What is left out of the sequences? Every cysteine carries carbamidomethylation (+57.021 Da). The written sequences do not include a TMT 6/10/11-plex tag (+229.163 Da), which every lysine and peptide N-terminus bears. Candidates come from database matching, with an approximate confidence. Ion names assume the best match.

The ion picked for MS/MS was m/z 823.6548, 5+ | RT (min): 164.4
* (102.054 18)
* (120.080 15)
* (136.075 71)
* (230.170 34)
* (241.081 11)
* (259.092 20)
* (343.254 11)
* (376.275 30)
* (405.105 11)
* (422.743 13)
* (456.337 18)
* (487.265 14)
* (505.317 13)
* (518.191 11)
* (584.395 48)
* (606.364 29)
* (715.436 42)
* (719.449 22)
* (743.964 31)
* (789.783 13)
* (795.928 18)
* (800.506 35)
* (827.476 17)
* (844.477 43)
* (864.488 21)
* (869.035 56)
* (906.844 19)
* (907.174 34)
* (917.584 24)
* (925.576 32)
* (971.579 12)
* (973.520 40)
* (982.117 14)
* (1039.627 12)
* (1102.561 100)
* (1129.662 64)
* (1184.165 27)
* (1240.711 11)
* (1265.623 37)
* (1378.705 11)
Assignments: 376.275 y(1) | 505.317 y(2) | 606.364 y(3) | 719.449 y(4) | 917.584 y(6) | 1129.662 y(8) | 743.964 y(9) 2+ | 800.506 y(10) 2+ | 869.035 y(11) 2+ | 925.576 y(12) 2+ | 982.117 y(13) 2+ | 1039.627 y(14) 2+ | 1184.165 y(16) 2+ | 789.783 y(16) 3+ | 1240.711 y(17) 2+ | 827.476 y(17) 3+ | 343.254 b(1) | 456.337 b(2) | 584.395 b(3) | 715.436 b(4) | 844.477 b(5) | 973.520 b(6) | 1102.561 b(7) | 1265.623 b(8) | 1378.705 b(9) | 241.081 internal-EE-H2O | 259.092 internal-EE | 405.105 internal-CED | 518.191 internal-QMEE | 102.054 immonium E | 136.075 immonium Y | 230.170 intact tag
Sequence: ILQMEEEYIQQLCEDIIHLKPDVVITEK
Chance of being right: 0.99
PTMs: only the fixed ones; Formula: C176[13C]12H308N39[15N]3O55S2; Theoretical neutral mass: 4113.2350 Da; Precursor mass error: +0.6 ppm; Share of listed intensity explained: 87%; Backbone bonds with an ion: 23 of 27; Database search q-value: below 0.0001; From protein: T-complex protein 1 subunit gamma (CCT3, A0ABI7XF76); Location: 267-294; Protein's organism: Felis catus; Measured neutral mass: 4113.238 Da

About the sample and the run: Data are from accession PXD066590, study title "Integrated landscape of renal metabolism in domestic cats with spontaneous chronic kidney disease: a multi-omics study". The sample was sourced from Felis catus. Proteolytic enzyme: trypsin. Instrument used: Orbitrap Fusion Lumos.